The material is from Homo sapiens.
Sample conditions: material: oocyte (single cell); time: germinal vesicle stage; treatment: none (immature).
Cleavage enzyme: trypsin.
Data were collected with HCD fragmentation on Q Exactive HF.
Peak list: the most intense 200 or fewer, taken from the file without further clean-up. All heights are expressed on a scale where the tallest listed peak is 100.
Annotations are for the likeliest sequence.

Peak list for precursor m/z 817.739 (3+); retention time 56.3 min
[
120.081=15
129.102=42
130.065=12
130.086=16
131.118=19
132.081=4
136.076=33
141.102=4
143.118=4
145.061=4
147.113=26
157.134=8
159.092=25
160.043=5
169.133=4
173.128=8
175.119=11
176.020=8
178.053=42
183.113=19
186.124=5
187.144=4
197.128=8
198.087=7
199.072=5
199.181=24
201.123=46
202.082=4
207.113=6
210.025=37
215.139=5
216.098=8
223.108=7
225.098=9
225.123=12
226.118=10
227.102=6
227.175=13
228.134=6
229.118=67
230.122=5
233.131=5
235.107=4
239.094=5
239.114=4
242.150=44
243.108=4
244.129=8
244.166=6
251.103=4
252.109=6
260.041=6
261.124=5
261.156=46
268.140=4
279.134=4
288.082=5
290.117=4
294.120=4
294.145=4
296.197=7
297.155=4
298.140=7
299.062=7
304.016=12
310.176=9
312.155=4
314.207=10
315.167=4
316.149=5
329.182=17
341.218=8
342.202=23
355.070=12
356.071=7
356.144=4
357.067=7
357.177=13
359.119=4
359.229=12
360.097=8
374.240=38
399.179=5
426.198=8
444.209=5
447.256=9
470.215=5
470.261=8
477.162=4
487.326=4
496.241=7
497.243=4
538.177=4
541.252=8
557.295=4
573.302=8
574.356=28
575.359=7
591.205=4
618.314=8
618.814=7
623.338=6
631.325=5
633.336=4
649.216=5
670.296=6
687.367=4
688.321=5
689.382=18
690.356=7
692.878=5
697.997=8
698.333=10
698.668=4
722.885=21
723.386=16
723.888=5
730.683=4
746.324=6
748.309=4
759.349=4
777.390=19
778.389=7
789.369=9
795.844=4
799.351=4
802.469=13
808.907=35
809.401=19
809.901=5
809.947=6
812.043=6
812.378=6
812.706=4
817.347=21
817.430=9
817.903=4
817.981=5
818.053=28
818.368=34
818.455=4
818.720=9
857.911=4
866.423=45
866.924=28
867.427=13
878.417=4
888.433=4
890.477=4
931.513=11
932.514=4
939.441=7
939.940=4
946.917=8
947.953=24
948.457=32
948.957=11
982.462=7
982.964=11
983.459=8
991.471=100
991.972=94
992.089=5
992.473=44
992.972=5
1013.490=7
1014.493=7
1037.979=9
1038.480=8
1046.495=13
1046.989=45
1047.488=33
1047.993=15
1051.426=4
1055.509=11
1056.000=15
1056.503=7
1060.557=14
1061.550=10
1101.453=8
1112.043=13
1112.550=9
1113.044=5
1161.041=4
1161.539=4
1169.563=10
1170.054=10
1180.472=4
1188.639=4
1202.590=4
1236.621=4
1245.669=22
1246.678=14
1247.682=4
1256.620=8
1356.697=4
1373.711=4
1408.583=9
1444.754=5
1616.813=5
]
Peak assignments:
  147.113 y(1)
  261.156 y(2)
  374.240 y(3)
  487.326 y(4)
  244.166 y(4)²⁺
  574.356 y(5)
  689.382 y(6)
  802.469 y(7)
  931.513 y(8)
  1060.557 y(9)
  1188.639 y(10)
  1245.669 y(11)
  623.338 y(11)²⁺
  687.367 y(12)²⁺
  1444.754 y(13)
  722.885 y(13)²⁺
  1616.813 y(15)
  808.907 y(15)²⁺
  866.423 y(16)²⁺
  947.953 y(17)²⁺
  991.471 y(18)²⁺
  1055.509 y(19)²⁺
  1112.043 y(20)²⁺
  1169.563 y(21)²⁺
  229.118 b(2)
  342.202 b(3)
  470.261 b(4)
  557.295 b(5)
  129.102 y(1)-H2O
  130.086 y(1)-NH3
  244.129 y(2)-NH3
  1356.697 y(12)-NH3
  857.911 y(16)-NH3²⁺
  982.462 y(18)-H2O²⁺
  982.964 y(18)-NH3²⁺
  1046.495 y(19)-H2O²⁺
  1046.989 y(19)-NH3²⁺
  1161.041 y(21)-NH3²⁺
  201.123 a(2)
  314.207 a(3)
  186.124 int(GK)
  198.087 int(QS-H2O)
  199.181 int(IL-CO)
  216.098 int(QS)
  223.108 int(SY-CO)
  227.175 int(IL)
  228.134 int(LN)
  242.150 int(LQ)
  251.103 int(SY)
  288.082 int(DGD)
  297.155 int(GKE-H2O)
  298.140 int(IDS-H2O)
  315.167 int(GKE)
  316.149 int(IDS)
  329.182 int(LQS)
  341.218 int(ILN)
  357.177 int(DLQ)
  359.119 int(DGDA)
  444.209 int(DLQS)
  136.076 imm Y
  230.122 b(2) isotope
  575.359 y(5) isotope
  723.386 y(13)²⁺ isotope
  723.888 y(13)²⁺ 2nd isotope
  809.401 y(15)²⁺ isotope
  809.901 y(15)²⁺ 2nd isotope
  866.924 y(16)²⁺ isotope
  867.427 y(16)²⁺ 2nd isotope
  932.514 y(8) isotope
  948.457 y(17)²⁺ isotope
  948.957 y(17)²⁺ 2nd isotope
  983.459 y(18)-NH3²⁺ isotope
  991.972 y(18)²⁺ isotope
  992.473 y(18)²⁺ 2nd isotope
  992.972 y(18)²⁺ 3rd isotope
  1047.488 y(19)-NH3²⁺ isotope
  1047.993 y(19)-NH3²⁺ 2nd isotope
  1112.550 y(20)²⁺ isotope
  1113.044 y(20)²⁺ 2nd isotope
  1161.539 y(21)-NH3²⁺ isotope
  1246.678 y(11) isotope
  1247.682 y(11) 2nd isotope
Candidate: LDLQSYDGDAQGKEEIDSILNK (prob. 99%)
Formula: C104H167N27O41 | Theoretical neutral mass: 2450.1813 Da | Intensity explained: 60% | Neutral mass: 2450.195 Da | Order not fixed by the main ion series: G8-D9